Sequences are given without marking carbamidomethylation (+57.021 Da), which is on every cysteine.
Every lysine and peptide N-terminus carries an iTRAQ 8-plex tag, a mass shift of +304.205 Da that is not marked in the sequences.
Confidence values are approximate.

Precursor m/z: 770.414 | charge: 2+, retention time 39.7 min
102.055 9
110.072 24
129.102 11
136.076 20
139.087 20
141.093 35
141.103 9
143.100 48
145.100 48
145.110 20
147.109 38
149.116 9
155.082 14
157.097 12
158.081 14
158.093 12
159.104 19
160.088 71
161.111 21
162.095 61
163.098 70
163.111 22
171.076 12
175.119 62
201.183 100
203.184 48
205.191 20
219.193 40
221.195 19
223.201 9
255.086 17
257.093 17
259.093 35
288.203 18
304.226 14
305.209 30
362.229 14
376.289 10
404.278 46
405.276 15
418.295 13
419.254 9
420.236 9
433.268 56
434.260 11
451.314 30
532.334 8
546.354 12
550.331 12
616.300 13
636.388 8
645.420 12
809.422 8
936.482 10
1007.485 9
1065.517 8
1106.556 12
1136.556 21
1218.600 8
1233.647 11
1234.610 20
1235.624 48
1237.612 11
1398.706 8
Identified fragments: 175.119 -> y1 +R; 550.331 -> y4 +LYV; 936.482 -> y7 +QEE; 1065.517 -> y8 +E; 1136.556 -> y9 +A; 404.278 -> b1 +V; 158.093 -> y1-NH3; 376.289 -> a1; 102.055 -> Imm-E; 136.076 -> Imm-Y; 305.209 -> intact tag
Best candidate: VAEQEELYVR (likely, 75%) or none of these (long shot, 25%)
Observed mass: 1538.813 Da

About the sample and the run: This sample is of Homo sapiens origin. The sample: material: uterosacral ligament connective tissue. The peptides come from proteins digested with trypsin. Spectra were acquired on Q Exactive.